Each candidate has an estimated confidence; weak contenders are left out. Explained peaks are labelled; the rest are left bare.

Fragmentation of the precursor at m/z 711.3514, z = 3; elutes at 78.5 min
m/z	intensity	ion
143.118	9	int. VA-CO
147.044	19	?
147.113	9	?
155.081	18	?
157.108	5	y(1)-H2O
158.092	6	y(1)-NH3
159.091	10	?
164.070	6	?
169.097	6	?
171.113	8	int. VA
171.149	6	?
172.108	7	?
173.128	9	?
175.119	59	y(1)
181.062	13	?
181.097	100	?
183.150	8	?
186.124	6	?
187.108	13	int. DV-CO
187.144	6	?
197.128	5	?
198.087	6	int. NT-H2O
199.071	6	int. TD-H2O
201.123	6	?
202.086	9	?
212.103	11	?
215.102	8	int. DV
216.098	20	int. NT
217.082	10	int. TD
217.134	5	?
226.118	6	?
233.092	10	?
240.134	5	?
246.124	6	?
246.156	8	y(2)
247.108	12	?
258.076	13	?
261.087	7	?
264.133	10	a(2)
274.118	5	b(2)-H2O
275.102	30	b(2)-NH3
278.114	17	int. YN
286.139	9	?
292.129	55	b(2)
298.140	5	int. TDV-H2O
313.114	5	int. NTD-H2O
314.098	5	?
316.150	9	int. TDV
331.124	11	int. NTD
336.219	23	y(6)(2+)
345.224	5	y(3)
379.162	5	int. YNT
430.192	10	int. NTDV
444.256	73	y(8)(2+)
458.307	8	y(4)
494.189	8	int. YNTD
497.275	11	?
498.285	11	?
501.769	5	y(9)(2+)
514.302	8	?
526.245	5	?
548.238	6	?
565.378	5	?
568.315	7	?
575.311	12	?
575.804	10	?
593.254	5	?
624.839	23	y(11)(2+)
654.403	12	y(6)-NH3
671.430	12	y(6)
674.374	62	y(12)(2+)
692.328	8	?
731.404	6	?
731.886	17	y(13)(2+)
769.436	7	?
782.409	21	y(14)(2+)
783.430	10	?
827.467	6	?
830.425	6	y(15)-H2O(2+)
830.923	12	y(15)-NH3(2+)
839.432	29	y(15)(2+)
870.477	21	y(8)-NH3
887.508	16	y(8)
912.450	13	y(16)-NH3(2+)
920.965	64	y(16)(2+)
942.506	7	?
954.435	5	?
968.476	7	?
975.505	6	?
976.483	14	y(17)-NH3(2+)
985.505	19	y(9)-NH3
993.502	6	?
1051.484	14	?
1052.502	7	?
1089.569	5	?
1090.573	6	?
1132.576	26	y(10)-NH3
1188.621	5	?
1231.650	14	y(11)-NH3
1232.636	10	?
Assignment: YQYNTDVVFDSEGRLVAR, very strong, 99%
Chemical formula: C94H142N26O31; Calculated monoisotopic mass: 2131.0334 Da; Mass error: -0.5 ppm; Matched intensity: 61%; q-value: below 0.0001; Protein's organism: Equus caballus; Order taken from the database: Y1-Q2, V8-F9, S11-E12, G13-R14

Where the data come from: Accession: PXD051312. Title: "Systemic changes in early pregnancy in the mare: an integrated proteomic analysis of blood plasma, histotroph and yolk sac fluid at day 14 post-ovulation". organism=Equus caballus. Enzymatic digestion was performed using trypsin. Method used for fragmentation: HCD.